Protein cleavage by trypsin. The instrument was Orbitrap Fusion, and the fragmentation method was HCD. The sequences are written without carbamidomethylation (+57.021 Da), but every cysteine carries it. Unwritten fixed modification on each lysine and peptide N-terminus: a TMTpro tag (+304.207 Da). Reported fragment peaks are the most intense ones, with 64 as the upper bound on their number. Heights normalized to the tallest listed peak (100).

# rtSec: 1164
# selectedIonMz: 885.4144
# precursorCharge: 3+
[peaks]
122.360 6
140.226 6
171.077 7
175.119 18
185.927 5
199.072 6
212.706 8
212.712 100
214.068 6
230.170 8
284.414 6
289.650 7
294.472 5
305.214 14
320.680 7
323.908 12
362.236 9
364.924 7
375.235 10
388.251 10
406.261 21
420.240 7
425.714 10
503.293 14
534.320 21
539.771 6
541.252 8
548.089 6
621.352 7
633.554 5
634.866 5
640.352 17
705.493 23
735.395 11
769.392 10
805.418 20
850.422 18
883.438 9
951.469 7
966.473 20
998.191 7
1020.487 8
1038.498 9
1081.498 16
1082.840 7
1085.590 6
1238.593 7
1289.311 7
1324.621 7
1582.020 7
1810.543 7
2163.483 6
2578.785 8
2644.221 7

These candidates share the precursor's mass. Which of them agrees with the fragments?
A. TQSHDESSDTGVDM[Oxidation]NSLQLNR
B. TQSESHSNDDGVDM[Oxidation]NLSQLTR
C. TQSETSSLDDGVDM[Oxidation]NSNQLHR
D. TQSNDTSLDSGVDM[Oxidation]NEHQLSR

D.

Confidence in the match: 0.99
Peak labels:
- y1+, 175.119
- cleaved tag, 305.214
- y5++, 320.680
- y3+, 375.235
- b1+, 406.261
- y4+, 503.293
- b2+, 534.320
- b3+, 621.352
- y5+, 640.352
- b4+, 735.395
- y6+, 769.392
- b5+, 850.422
- y7+, 883.438
- b6+, 951.469
- y8-CH4SO+, 966.473
- b7-H2O+, 1020.487
- b7+, 1038.498
- y9-CH4SO+, 1081.498
- y12-CH4SO+, 1324.621